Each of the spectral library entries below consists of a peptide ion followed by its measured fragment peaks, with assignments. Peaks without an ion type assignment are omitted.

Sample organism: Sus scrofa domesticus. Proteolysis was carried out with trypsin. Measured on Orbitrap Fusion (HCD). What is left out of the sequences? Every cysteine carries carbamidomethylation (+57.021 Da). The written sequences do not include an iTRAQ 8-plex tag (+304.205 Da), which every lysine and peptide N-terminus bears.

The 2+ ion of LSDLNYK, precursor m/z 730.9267
[
	136.076;311 <imm(Y)>
	390.297;203 <a1>
	418.292;999 <b1>
	451.314;750 <y1>
	487.316;97 <b2-18>
	602.341;87 <b3-18>
	614.378;258 <y2>
	620.351;965 <b3>
	728.424;172 <y3>
	733.437;224 <b4>
	841.506;184 <y4>
	847.479;500 <b5>
	956.539;99 <y5>
	982.547;126 <a6>
	1010.545;219 <b6>
	1043.564;252 <y6>
]
Confidence in the match: 0.99

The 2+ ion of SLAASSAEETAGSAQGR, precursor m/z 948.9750
[
	175.119;742 <y1>
	364.247;176 <a1>
	392.240;999 <b1>
	477.328;253 <a2>
	487.318;282 <b2-18>
	505.326;558 <b2>
	548.364;229 <a3>
	575.289;191 <y6>
	576.364;713 <b3>
	647.391;263 <b4>
	747.381;248 <y8>
	876.418;383 <y9>
	939.979;346 <precursor-18(2+)>
	940.460;330 <precursor-17(2+)>
	1005.456;242 <y10>
	1076.511;283 <y11>
	1163.533;253 <y12>
	1233.633;207 <b10-18>
	1250.564;780 <y13>
	1321.601;536 <y14>
	1392.646;435 <y15>
	1505.721;450 <y16>
]
Confidence in the match: 0.99

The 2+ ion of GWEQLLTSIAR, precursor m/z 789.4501
[
	159.091;249 <imm(W)>
	175.119;876 <y1>
	362.230;999 <b1>
	520.313;316 <a2>
	547.323;394 <y5>
	548.310;323 <b2>
	660.407;266 <y6>
	677.355;354 <b3>
	773.500;225 <y7>
	805.407;511 <b4>
	901.549;483 <y8>
	918.499;450 <b5>
	1030.593;453 <y9>
	1031.580;445 <b6>
	1216.673;329 <y10>
]
Confidence in the match: 0.99